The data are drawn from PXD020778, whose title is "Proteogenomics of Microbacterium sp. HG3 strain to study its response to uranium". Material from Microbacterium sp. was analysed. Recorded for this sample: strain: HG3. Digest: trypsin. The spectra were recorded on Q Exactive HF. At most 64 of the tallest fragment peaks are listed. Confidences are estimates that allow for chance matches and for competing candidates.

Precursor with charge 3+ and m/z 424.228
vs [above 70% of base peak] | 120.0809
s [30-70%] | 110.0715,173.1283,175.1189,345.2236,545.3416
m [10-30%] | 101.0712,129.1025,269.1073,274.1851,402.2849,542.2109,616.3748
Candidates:
- HMSWLASIGLR [almost certain]
Modified residues: none
Elemental formula: C57H91N17O14S
Monoisotopic mass: 1269.6652 Da
Share of listed intensity explained: 51%
Order taken from the database: H1-M2, S3-W4, S7-I8, G9-L10
Peak annotations:
110.0715,H immonium
175.1189,y1
269.1073,b2
345.2236,y3
542.2109,b4
545.3416,y5
616.3748,y6